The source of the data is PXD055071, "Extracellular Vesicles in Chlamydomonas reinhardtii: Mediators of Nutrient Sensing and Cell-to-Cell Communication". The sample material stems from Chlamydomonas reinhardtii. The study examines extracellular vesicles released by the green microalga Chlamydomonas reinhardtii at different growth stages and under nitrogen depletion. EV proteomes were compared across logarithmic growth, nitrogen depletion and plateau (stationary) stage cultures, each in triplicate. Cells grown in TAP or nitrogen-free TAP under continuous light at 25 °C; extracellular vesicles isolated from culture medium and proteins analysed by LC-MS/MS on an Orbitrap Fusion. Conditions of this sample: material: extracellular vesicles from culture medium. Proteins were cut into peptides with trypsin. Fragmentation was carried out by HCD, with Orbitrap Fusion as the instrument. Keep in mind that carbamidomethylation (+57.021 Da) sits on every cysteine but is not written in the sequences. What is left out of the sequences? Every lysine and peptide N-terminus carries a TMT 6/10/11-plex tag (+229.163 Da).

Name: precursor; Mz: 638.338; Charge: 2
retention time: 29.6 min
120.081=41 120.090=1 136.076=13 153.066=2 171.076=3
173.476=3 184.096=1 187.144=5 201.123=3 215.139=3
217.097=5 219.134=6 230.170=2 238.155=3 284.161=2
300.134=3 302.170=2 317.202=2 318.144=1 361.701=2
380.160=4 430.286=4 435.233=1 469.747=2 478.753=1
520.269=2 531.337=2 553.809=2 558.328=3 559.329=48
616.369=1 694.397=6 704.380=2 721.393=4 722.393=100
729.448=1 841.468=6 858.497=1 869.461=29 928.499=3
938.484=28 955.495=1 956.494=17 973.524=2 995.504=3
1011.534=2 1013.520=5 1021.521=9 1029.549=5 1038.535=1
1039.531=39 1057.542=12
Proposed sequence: SLEYFSTLS
Confidence: 0.99
Modifications: only the fixed ones
Calculated mass: 1274.6597 Da
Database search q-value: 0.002
Source protein: Peroxiredoxin (CHLRE_02g114600v5, A8I2V3)
Position in protein: 190-198
Order not shown by the fragments: L8-S9
Peak annotations:
120.081=41 [imm(F)] 120.090=1 [unassigned] 136.076=13 [imm(Y)] 153.066=2 [unassigned] 171.076=3 [unassigned]
173.476=3 [unassigned] 184.096=1 [unassigned] 187.144=5 [int. TL-28] 201.123=3 [y2-18] 215.139=3 [int. TL]
217.097=5 [unassigned] 219.134=6 [y2] 230.170=2 [intact tag] 238.155=3 [unassigned] 284.161=2 [unassigned]
300.134=3 [unassigned] 302.170=2 [y3-18] 317.202=2 [b1] 318.144=1 [unassigned] 361.701=2 [unassigned]
380.160=4 [unassigned] 430.286=4 [b2] 435.233=1 [unassigned] 469.747=2 [unassigned] 478.753=1 [unassigned]
520.269=2 [unassigned] 531.337=2 [a3] 553.809=2 [unassigned] 558.328=3 [unassigned] 559.329=48 [b3]
616.369=1 [unassigned] 694.397=6 [a4] 704.380=2 [b4-18] 721.393=4 [unassigned] 722.393=100 [b4]
729.448=1 [unassigned] 841.468=6 [a5] 858.497=1 [unassigned] 869.461=29 [b5] 928.499=3 [a6]
938.484=28 [b6-18] 955.495=1 [unassigned] 956.494=17 [b6] 973.524=2 [unassigned] 995.504=3 [unassigned]
1011.534=2 [unassigned] 1013.520=5 [unassigned] 1021.521=9 [unassigned] 1029.549=5 [a7] 1038.535=1 [unassigned]
1039.531=39 [b7-18] 1057.542=12 [b7]